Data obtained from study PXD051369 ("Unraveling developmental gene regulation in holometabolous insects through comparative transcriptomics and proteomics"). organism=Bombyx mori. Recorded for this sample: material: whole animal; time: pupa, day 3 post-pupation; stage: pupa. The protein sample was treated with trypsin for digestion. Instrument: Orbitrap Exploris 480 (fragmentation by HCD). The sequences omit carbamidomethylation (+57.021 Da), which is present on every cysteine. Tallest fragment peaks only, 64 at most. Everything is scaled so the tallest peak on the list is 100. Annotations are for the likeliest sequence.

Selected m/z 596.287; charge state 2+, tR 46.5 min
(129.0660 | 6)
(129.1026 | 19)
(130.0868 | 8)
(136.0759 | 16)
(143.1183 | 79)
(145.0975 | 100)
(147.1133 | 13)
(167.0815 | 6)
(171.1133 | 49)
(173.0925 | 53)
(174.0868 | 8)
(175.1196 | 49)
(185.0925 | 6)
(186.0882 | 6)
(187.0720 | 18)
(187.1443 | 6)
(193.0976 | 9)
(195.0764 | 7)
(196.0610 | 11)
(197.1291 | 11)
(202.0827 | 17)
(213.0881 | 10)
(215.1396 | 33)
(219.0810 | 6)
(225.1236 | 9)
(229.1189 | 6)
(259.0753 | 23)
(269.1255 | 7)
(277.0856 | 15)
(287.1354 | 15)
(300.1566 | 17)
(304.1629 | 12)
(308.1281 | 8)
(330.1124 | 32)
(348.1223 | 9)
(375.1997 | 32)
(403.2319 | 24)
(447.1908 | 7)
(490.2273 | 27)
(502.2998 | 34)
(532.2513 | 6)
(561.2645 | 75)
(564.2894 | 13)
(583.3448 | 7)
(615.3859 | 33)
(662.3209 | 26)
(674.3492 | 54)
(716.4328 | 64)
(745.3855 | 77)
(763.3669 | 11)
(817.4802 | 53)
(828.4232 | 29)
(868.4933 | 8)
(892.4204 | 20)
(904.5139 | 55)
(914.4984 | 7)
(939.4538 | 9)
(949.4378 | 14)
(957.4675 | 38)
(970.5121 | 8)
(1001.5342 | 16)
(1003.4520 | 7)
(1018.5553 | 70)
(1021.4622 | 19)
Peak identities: 175.1196 = y1; 304.1629 = y2; 375.1997 = y3; 490.2273 = y4; 561.2645 = y5; 674.3492 = y6; 745.3855 = y7; 892.4204 = y8; 1021.4622 = y9; 171.1133 = b2; 300.1566 = b3; 447.1908 = b4; 287.1354 = y2-17; 828.4232 = y8-64; 957.4675 = y9-64; 1003.4520 = y9-18; 143.1183 = a2; 564.2894 = precursor-64(2+); 330.1124 = EM[Oxidation]A-18 internal; 348.1223 = EM[Oxidation]A internal
Matches:
- AVEM[Oxidation]ALADAER (near certain)
Molecular formula: C48H82N14O19S
Monoisotopic mass: 1190.5601 Da
Explained intensity: 43%
Precursor neutral mass: 1190.559 Da
Residues the ladder does not order: A1-V2
Likely also present: TANSTTLVVER, 2+, precursor 595.82. Ions: 173.0925 = b2; 403.2319 = y3; 502.2998 = y4; 615.3859 = y5; 716.4328 = y6; 817.4802 = y7; 904.5139 = y8; 1018.5553 = y9